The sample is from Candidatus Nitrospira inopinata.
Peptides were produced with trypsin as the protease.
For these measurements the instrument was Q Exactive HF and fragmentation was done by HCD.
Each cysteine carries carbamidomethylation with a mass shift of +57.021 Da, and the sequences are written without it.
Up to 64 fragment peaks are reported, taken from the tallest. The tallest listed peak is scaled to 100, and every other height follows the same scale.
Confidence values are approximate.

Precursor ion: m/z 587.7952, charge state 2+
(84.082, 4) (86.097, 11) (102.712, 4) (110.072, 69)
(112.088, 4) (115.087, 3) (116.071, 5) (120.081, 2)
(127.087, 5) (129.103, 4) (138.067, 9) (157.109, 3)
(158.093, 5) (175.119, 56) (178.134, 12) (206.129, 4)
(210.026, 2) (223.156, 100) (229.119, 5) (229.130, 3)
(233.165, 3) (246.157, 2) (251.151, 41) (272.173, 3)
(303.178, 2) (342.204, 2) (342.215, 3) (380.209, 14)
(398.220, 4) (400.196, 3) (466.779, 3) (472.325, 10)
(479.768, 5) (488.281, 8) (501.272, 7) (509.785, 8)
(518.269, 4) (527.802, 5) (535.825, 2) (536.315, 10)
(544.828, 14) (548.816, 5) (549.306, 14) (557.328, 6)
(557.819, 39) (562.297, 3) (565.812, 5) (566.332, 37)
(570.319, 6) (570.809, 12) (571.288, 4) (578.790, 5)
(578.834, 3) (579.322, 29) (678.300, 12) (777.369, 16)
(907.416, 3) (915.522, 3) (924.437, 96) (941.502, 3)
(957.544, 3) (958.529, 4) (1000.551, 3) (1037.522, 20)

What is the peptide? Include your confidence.
HIFVCTNQR
Certainty: 0.99
Competing matches: -

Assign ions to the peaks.
86.10 (imm(L/I)); 110.07 (imm(H)); 112.09 (imm(R-NH3)); 120.08 (imm(F)); 157.11 (y_1-H2O); 158.09 (y_1-NH3); 175.12 (y_1); 223.16 (a_2); 251.15 (b_2); 303.18 (y_2); 380.21 (b_3-H2O); 398.22 (b_3); 400.20 (y_3-NH3); 518.27 (y_4); 578.79 (prec-H2O++); 678.30 (y_5); 777.37 (y_6); 907.42 (y_7-NH3); 924.44 (y_7); 1037.52 (y_8)

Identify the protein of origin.
Ferredoxin, 2Fe-2S (NITINOP_3223, A0A0S4KUW2), residues 7 to 15.

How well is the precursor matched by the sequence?
The m/z should be 587.7929 in theory, so the error is +3.9 ppm.